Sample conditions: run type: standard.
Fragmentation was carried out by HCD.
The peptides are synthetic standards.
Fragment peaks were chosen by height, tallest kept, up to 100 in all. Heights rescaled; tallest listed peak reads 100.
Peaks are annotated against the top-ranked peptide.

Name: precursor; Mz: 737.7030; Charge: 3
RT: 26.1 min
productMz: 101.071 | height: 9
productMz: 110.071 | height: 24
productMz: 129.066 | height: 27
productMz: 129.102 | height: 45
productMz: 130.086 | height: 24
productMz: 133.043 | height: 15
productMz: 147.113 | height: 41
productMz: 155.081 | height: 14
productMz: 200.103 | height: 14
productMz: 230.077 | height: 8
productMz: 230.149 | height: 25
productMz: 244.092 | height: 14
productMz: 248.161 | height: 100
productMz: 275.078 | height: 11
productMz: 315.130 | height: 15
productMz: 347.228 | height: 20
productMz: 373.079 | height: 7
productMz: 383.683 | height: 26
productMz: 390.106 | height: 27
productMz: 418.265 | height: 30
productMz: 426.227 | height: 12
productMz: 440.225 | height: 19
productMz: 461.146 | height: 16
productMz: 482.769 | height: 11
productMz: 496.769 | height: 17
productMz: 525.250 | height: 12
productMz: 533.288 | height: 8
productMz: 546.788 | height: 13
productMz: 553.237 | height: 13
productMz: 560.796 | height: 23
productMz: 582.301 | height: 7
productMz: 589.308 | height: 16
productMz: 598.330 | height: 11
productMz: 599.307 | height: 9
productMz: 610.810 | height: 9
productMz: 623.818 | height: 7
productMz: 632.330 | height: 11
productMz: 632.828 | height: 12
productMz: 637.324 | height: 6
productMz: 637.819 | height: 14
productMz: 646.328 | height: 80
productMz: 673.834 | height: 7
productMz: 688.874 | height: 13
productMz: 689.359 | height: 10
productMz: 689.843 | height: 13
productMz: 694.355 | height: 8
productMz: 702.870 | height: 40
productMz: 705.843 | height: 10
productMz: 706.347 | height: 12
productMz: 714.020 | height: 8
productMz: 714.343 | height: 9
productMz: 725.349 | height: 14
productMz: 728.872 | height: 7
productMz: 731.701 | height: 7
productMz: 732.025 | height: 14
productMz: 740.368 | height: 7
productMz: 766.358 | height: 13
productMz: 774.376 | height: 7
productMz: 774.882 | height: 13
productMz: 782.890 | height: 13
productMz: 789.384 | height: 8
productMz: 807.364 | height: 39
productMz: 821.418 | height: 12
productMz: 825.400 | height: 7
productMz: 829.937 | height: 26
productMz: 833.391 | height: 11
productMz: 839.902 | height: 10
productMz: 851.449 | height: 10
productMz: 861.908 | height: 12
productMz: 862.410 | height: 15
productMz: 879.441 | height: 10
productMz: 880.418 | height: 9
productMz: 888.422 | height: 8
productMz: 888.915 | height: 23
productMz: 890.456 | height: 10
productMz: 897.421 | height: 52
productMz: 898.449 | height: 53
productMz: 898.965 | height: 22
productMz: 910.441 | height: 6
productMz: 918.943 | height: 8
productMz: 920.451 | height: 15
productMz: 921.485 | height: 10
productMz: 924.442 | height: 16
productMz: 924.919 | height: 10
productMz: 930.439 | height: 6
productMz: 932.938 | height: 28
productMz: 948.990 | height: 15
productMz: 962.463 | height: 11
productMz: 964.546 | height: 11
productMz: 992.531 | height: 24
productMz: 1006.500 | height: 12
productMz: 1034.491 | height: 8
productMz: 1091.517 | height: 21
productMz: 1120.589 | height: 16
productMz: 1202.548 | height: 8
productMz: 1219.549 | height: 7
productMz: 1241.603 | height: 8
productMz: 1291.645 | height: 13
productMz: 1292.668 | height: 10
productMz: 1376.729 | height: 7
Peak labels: y1 +K 147.113, y2 +T 248.161, y3 +V 347.228, y4 +A 418.265, y5 +D 533.288, y7 +C[Carbamidomethyl]N 807.364, y8 +I 920.451, y9 +N 1034.491, y10 +G 1091.517, y15 2+ 829.937, y17 2+ +TH 948.990, y18 2+ +D 1006.500, y20 3+ +GA 714.020, b2 +AG 129.066, b3 +A 200.103, b4 +D 315.130, b6 +TH 553.237, b8 +GR 766.358, b8 2+ 383.683, b9 +L 879.441, b9 2+ 440.225, b10 +L 992.531, b10 2+ 496.769, b11 +Q 1120.589, b11 2+ 560.796, b12 2+ +G 589.308, b13 +N 1291.645, b13 2+ 646.328, b14 2+ +I 702.870, b15 2+ +C[Carbamidomethyl] 782.890, b16 2+ +N 839.902, b17 2+ +D 897.421, b18 2+ +A 932.938, y1-H2O 129.102, y1-NH3 130.086, y2-H2O 230.149, y11-NH3 1202.548, y15-NH3 2+ 821.418, b9-NH3 862.410, b13-H2O 2+ 637.324, b13-NH3 2+ 637.819, b14-NH3 2+ 694.355, b15-NH3 2+ 774.376, b17-H2O 2+ 888.422, b17-NH3 2+ 888.915, a2 101.071, a9 851.449, p-H2O 3+ 731.701, p-NH3 3+ 732.025, int ND 230.077, int GAD 244.092, int C[Carbamidomethyl]N 275.078, int C[Carbamidomethyl]ND 390.106, int C[Carbamidomethyl]NDA 461.146, imm(H) 110.071, imm(C(cam)) 133.043, b15-NH3 2+ 13C 774.882
Sequence: AGADTHGRLLQGNIC[Carbamidomethyl]NDAVTK (almost certain, 99%)
PTMs: carbamidomethylation on C15
Formula: C90H151N31O32S
Calculated mass: 2210.0862 Da
Precursor mass error: +0.4 ppm
Matched intensity: 71%
Backbone bonds with an ion: 18 of 20
Observed mass: 2210.087 Da